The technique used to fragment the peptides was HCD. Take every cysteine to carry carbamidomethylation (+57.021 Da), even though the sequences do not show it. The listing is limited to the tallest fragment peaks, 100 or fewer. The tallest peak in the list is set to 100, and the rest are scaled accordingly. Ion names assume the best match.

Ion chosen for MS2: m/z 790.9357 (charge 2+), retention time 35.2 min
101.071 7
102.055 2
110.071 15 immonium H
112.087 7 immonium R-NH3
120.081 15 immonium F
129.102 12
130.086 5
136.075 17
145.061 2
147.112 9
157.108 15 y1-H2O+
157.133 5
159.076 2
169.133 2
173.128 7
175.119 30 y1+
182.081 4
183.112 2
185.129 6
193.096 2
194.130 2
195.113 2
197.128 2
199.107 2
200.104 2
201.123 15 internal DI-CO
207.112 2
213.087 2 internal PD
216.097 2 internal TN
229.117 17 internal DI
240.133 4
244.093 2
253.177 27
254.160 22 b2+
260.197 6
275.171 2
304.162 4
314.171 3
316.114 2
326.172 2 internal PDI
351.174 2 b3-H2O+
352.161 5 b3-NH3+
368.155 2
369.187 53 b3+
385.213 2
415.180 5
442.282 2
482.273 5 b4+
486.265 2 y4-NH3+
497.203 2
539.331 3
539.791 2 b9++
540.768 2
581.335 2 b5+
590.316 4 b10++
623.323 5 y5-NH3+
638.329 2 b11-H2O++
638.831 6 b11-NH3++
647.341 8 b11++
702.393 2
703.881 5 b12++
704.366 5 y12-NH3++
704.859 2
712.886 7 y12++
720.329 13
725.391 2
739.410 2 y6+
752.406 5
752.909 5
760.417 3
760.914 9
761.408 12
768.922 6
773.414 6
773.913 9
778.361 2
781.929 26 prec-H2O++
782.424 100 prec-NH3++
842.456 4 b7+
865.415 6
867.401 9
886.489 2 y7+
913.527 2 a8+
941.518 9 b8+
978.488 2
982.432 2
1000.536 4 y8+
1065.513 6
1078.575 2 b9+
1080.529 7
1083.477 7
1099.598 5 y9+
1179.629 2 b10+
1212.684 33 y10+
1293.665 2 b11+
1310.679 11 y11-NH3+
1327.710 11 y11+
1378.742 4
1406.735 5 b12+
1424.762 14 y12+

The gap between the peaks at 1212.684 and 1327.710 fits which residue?
Difference 115.026, in line with aspartate (D) (residue mass 115.027).

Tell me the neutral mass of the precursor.
1579.857 Da, obtained as 2 × (m/z − 1.00728).

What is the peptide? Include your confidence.
RPDIVNFVHTNLR 0.99

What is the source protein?
Large ribosomal subunit protein uL4 (RPL4, P36578), residues 33 to 45.

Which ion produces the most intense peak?
It is prec-NH3++ at m/z 782.424: the whole peptide after loss of ammonia.

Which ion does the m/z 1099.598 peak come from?
That peak, m/z 1099.598, is y9+: the last 9 residues (VNFVHTNLR), charge 1+.

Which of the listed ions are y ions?
y1, y6, y7, y8, y9, y10, y11 and y12.